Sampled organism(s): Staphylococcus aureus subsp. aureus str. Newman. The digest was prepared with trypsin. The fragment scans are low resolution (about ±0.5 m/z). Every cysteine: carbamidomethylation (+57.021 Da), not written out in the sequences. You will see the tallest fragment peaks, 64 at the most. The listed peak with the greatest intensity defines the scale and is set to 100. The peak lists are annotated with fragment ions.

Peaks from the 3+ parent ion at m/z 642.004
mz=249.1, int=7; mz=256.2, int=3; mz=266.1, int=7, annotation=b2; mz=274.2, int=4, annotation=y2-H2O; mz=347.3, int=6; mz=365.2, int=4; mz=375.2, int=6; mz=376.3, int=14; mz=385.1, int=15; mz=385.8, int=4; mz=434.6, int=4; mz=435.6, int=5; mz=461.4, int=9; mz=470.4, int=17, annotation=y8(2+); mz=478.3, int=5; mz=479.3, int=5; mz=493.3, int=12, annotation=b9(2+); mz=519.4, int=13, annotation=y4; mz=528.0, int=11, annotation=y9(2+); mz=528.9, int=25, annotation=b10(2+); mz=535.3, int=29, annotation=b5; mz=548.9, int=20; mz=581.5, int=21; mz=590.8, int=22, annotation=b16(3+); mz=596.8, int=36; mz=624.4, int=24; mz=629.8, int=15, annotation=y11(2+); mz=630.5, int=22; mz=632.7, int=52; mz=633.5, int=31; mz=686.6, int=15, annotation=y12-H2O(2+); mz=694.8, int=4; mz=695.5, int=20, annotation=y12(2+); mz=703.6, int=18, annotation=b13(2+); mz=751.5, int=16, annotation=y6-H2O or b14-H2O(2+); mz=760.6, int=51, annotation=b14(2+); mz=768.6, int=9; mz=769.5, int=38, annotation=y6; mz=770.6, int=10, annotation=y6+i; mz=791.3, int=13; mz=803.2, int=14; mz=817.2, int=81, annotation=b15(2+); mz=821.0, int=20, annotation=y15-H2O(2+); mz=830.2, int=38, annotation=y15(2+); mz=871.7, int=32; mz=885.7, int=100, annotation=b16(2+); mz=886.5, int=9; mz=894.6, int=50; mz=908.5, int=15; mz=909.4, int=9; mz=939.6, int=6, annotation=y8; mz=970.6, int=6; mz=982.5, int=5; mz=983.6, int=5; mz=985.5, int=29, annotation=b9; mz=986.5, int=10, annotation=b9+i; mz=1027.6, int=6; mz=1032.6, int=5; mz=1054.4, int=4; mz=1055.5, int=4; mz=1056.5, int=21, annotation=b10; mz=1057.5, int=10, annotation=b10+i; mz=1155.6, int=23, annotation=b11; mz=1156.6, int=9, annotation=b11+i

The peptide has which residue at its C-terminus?
Residue: lysine (K).

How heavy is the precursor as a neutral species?
Mass (neutral) 1922.990 Da, computed as (m/z − 1.00728) × 3.

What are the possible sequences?
VR[+10.0083]PGDMGFDAVHLNLHK[+8.0142]
Confidence in the match: confident, 99%

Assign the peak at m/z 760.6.
That's b14(2+) at m/z 760.6, in other words the first 14 residues (VRPGDMGFDAVHLN), charge 2+.

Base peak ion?
m/z 885.7 = b16(2+); the first 16 residues (VRPGDMGFDAVHLNLH), charge 2+.

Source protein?
Probable glycine dehydrogenase (decarboxylating) subunit 2 (gcvPB, A6QH79), residues 257 to 273.